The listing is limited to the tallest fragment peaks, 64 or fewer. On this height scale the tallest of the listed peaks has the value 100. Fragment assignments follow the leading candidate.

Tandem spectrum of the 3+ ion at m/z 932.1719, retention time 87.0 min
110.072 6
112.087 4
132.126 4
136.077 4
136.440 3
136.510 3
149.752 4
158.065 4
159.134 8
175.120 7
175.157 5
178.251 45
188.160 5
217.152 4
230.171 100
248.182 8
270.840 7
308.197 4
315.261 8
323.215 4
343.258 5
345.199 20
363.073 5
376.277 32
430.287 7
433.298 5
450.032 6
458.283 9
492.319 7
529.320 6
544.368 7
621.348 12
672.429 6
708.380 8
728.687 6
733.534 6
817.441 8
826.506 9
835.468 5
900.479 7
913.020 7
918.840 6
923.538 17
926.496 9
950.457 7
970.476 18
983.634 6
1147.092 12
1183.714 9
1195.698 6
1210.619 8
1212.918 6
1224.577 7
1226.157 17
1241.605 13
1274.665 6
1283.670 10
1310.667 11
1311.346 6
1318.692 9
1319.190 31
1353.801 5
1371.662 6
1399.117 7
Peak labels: y1 +K[TMT6plex] 376.277, y2 +K[TMT6plex] 733.534, y4 +SY 983.634, y4++ 492.319, y6 +AE 1183.714, y12++ 913.020, y17+++ 817.441, b1 +[TMT6plex]-D 345.199, b2 +L 458.283, b3 +Y 621.348, b4 +S 708.380, b6 +FD 970.476, b8 +RD 1241.605, b8-NH3 1224.577, a2 430.287, p-NH3+++ 926.496, imm(R-NH3) 112.087, imm(Y) 136.077, cleaved tag 230.171
Putative peptide: [TMT6plex]-DLYSFDRDEAGLAESYK[TMT6plex]K[TMT6plex] - very strong
Modifications: a TMT 6/10/11-plex tag on the N-terminus, a TMT 6/10/11-plex tag on K17 and a TMT 6/10/11-plex tag on K18
Chemical formula: C117[13C]12H199N26[15N]3O39
Mass error: +5.2 ppm
Share of listed intensity explained: 44%
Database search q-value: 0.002
Protein: Proline--tRNA ligase (proS, B8FR28)
Protein positions: 159-176
Organism: Desulfitobacterium hafniense
Precursor neutral mass: 2793.494 Da

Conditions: Species: Desulfitobacterium hafniense DCB-2. The enzyme used for digestion was trypsin. The mass spectrometer used was Orbitrap Fusion Lumos, with HCD as the fragmentation method.